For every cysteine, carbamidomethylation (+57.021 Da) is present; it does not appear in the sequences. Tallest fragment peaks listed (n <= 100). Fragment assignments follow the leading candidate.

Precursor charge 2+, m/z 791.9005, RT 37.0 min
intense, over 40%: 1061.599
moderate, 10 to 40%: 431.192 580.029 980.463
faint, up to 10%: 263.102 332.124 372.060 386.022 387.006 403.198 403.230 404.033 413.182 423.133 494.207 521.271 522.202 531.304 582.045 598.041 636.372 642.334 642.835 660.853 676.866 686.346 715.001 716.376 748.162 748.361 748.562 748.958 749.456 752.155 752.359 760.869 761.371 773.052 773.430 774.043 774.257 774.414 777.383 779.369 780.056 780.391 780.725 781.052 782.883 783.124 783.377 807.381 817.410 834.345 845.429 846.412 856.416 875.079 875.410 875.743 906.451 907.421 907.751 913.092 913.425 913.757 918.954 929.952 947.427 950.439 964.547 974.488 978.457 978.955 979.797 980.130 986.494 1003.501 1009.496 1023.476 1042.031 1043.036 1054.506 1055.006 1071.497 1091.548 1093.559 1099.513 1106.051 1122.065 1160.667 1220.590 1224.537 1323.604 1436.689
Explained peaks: 1061.599 y9, 522.202 b4, 423.133 b3, 1160.667 y10, 494.207 a4, 749.456 y6, 660.853 y11 2+, 1436.689 b12, 1323.604 b11, 636.372 y5, 964.547 y8, 1224.537 b10, 834.345 b7, 263.102 b2, 947.427 b8, 531.304 y9 2+
Possible sequences:
1) FDCVPSQLNYVIK	0.99
Modifications: only the fixed ones | Chemical formula: C72H111N17O21S | Mass error: +0.2 ppm | Share of listed intensity explained: 41% | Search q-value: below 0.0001 | Protein match: Transcriptional regulator CtsR (ctsR, Q99W81) | Position in protein: 35-47 | Precursor neutral mass: 1581.786 Da | Residues the ladder does not order: F1-D2, S6-Q7, N9-Y10

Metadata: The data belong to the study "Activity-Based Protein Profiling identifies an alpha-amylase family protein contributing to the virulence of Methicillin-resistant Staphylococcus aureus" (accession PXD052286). The sample analysed here came from Staphylococcus aureus. Sample details: strain: USA300 JE2; material: cells; medium: tryptic soy agar with 100 mM MgCl2; time: 24 h growth; extract: streptavidin enrichment of probe-labelled proteins. Peptides were produced with trypsin as the protease. Mass spectrometer LTQ Orbitrap, fragmentation CID.